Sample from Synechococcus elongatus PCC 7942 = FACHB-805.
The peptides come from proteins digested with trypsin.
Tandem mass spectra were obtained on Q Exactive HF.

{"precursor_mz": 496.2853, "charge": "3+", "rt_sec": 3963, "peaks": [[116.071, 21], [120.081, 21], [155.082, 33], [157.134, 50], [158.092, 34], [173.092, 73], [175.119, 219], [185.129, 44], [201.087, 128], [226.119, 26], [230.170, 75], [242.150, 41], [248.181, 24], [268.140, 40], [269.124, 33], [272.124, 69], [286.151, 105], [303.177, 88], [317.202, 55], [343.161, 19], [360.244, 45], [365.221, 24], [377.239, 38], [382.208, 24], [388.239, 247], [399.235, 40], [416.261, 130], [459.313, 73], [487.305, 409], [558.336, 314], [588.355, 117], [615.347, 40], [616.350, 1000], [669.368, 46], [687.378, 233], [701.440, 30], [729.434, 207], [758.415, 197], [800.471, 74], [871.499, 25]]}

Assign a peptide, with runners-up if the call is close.
(+229.16)-SAVEIAEAALQR, high

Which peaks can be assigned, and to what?
- internal-IA-CO, 157.134
- y1-NH3, 158.092
- internal-AE-CO, 173.092
- y1, 175.119
- internal-IA, 185.129
- internal-AE, 201.087
- tag ion, 230.170
- internal-LQ, 242.150
- internal-AEA, 272.124
- y2-NH3, 286.151
- y2, 303.177
- b1, 317.202
- internal-AEAA, 343.161
- a2, 360.244
- b2, 388.239
- y3-NH3, 399.235
- y3, 416.261
- a3, 459.313
- b3, 487.305
- y5, 558.336
- a4, 588.355
- b4, 616.350
- y6-H2O, 669.368
- y6, 687.378
- a5, 701.440
- b5, 729.434
- y7, 758.415
- b6, 800.471
- y8, 871.499

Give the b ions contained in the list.
b1, b2, b3, b4, b5 and b6.

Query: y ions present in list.
y1, y2, y3, y5, y6, y7 and y8.

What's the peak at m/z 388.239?
Identity of m/z 388.239: b2 - the first 2 residues (SA), charge 1+.